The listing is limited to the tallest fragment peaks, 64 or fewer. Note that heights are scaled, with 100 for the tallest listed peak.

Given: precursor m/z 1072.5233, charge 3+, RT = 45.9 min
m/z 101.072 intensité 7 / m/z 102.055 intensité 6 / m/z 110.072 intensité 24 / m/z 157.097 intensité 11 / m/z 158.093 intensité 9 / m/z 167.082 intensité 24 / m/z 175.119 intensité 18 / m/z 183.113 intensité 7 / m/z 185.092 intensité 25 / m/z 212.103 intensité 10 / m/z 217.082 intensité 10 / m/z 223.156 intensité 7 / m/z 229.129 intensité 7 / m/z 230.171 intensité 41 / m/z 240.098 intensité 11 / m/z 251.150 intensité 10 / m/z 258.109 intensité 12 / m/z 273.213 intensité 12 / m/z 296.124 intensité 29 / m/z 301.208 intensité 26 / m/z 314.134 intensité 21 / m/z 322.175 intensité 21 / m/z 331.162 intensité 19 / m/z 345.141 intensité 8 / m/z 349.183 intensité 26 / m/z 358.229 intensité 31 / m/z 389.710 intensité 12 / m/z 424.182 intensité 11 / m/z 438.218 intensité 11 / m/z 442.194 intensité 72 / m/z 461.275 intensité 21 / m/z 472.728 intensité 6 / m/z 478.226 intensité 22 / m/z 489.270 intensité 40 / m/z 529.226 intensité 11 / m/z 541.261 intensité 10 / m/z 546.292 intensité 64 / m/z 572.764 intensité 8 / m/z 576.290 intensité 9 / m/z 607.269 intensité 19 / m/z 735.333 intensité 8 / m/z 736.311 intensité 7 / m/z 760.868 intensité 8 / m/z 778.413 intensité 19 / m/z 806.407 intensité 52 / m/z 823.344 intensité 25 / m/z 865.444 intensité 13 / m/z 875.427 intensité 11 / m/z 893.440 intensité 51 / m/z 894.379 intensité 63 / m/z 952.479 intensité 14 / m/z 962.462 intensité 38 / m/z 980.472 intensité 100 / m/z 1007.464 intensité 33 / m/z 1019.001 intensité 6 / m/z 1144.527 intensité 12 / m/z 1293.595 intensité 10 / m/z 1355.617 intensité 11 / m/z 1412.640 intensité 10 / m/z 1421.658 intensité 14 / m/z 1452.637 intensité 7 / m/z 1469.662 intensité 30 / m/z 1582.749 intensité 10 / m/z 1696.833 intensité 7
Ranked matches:
- (tmt)-AGMGPYSSPSEQVLLGGPNHLASEEESSR, probability 99%
Theoretical neutral mass: 3214.5404 Da
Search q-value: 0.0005
Precursor neutral mass: 3214.548 Da
Fragment assignments: immonium Q = 101.072, immonium E = 102.055, immonium H = 110.072, int(SP-CO) = 157.097, y1-NH3 = 158.093, int(SP-H2O) = 167.082, y1 = 175.119, int(SP) = 185.092, int(PN) = 212.103, int(SE) = 217.082, int(HL-CO) = 223.156, intact tag = 230.171, int(EQ-H2O) = 240.098, int(HL) = 251.150, int(EQ) = 258.109, a1 = 273.213, int(PSE-H2O) = 296.124, b1 = 301.208, int(PSE) = 314.134, int(SEQ) = 345.141, y3 = 349.183, b2 = 358.229, int(PSEQ) = 442.194, a3 = 461.275, y4 = 478.226, b3 = 489.270, int(PSEQV) = 541.261, b4 = 546.292, y10++ = 572.764, y5 = 607.269, y14++ = 735.333, y6 = 736.311, a6 = 778.413, b6 = 806.407, y7 = 823.344, a7 = 865.444, b7-H2O = 875.427, b7 = 893.440, y8 = 894.379, a8 = 952.479, b8-H2O = 962.462, b8 = 980.472, y9 = 1007.464, y10 = 1144.527, b11 = 1293.595, y12 = 1355.617, y13 = 1412.640, b12 = 1421.658, y14-NH3 = 1452.637, y14 = 1469.662, y15 = 1582.749

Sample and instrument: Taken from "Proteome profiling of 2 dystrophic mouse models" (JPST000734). The analysed material came from Mus musculus. Conditions of this sample: strain: C57BL/6 background; material: tibialis anterior muscle; health: mixed: healthy and Duchenne muscular dystrophy models; multiplexed genotypes: wild type, mdx, mdx52 (3 mice each); fraction: IEF fraction 49. The protein sample was treated with trypsin for digestion. Acquired on Q Exactive with HCD.